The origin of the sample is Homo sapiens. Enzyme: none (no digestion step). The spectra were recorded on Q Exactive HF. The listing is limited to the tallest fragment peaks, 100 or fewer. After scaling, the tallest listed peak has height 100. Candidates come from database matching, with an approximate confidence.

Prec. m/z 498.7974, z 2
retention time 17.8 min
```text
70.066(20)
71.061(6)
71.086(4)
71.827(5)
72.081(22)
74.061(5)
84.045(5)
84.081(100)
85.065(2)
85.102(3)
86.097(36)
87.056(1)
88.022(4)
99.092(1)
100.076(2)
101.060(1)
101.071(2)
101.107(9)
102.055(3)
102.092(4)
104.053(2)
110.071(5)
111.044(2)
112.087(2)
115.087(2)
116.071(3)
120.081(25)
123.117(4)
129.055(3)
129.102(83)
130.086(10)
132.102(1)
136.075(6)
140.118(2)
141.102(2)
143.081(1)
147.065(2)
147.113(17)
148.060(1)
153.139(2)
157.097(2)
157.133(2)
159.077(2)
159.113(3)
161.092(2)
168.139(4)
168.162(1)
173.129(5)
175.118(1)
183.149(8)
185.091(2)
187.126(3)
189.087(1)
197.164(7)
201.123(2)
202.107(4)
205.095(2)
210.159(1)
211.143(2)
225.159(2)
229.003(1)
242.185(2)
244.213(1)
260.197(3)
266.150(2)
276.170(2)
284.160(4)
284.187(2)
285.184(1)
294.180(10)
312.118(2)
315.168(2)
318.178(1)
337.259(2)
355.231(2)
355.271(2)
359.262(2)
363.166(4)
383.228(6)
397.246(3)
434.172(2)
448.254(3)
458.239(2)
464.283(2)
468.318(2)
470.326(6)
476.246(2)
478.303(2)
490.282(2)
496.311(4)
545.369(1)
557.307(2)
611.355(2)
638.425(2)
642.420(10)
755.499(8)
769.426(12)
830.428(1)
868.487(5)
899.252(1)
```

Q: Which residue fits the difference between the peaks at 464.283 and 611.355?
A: For a gap of 147.072, the match is phenylalanine (F), with residue mass 147.068.

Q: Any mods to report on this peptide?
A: Modifications to report: none.

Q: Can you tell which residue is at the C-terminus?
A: Lysine, symbol K.

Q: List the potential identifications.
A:
* KVGTFGIFK (99%)

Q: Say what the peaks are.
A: 147.113 (y1), 294.180 (y2), 464.283 (y4), 611.355 (y5), 769.426 (y7), 868.487 (y8), 285.184 (b3), 129.102 (y1-18), 130.086 (y1-17), 276.170 (y2-18), 210.159 (b2-18), 211.143 (b2-17), 101.107 (a1), 490.282 (prec-17(2+)), 318.178 (FGI internal), 363.166 (GTFG internal), 72.081 (Imm-V), 74.061 (Imm-T), 84.081 (Imm-K-17), 86.097 (Imm-L/I), 120.081 (Imm-F)

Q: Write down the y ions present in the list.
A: y1, y2, y4, y5, y7 and y8.